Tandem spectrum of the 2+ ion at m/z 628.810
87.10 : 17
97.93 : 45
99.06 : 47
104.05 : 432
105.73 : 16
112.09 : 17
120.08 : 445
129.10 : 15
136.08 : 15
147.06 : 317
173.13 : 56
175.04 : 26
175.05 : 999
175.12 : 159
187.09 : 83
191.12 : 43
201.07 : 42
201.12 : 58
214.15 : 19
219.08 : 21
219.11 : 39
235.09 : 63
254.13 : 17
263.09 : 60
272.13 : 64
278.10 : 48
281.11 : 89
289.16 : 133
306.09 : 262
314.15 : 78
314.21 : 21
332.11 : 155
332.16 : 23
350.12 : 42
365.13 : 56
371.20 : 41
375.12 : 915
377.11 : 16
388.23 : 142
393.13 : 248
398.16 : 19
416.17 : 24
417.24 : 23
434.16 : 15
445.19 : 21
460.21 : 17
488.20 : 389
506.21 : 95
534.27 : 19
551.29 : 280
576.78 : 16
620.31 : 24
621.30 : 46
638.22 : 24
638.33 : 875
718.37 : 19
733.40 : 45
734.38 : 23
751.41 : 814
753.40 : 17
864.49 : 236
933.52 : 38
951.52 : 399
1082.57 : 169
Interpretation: (+43.01)-MMSLLSYVNR, 0.90
Modified residues: carbamylation on the N-terminus; Chemical formula: C53H89N15O16S2; Monoisotopic mass: 1255.6053 Da; Share of listed intensity explained: 83%; Observed mass: 1255.605 Da
Identified fragments:
87.10 : 17 <?>
97.93 : 45 <?>
99.06 : 47 <?>
104.05 : 432 <imm M>
105.73 : 16 <?>
112.09 : 17 <imm R-NH3>
120.08 : 445 <?>
129.10 : 15 <?>
136.08 : 15 <imm Y>
147.06 : 317 <a1>
173.13 : 56 <internal-SL-CO>
175.04 : 26 <?>
175.05 : 999 <b1>
175.12 : 159 <y1>
187.09 : 83 <?>
191.12 : 43 <?>
201.07 : 42 <internal-MS-H2O>
201.12 : 58 <internal-SL>
214.15 : 19 <?>
219.08 : 21 <internal-MS>
219.11 : 39 <?>
235.09 : 63 <?>
254.13 : 17 <?>
263.09 : 60 <?>
272.13 : 64 <y2-NH3>
278.10 : 48 <a2>
281.11 : 89 <?>
289.16 : 133 <y2>
306.09 : 262 <b2>
314.15 : 78 <?>
314.21 : 21 <internal-SLL>
332.11 : 155 <?>
332.16 : 23 <?>
350.12 : 42 <?>
365.13 : 56 <a3>
371.20 : 41 <y3-NH3>
375.12 : 915 <b3-H2O>
377.11 : 16 <?>
388.23 : 142 <y3>
393.13 : 248 <b3>
398.16 : 19 <?>
416.17 : 24 <?>
417.24 : 23 <?>
434.16 : 15 <?>
445.19 : 21 <?>
460.21 : 17 <?>
488.20 : 389 <b4-H2O>
506.21 : 95 <b4>
534.27 : 19 <y4-NH3>
551.29 : 280 <y4>
576.78 : 16 <?>
620.31 : 24 <y5-H2O>
621.30 : 46 <y5-NH3>
638.22 : 24 <?>
638.33 : 875 <y5>
718.37 : 19 <?>
733.40 : 45 <y6-H2O>
734.38 : 23 <y6-NH3>
751.41 : 814 <y6>
753.40 : 17 <?>
864.49 : 236 <y7>
933.52 : 38 <y8-H2O>
951.52 : 399 <y8>
1082.57 : 169 <y9>

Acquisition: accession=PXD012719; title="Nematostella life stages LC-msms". The sample under study is from Nematostella vectensis. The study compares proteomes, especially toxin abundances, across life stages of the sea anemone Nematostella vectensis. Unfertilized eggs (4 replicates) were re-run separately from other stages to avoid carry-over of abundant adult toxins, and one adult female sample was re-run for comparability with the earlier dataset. Digestion enzyme: trypsin. Instrument: Q Exactive; fragmentation: HCD.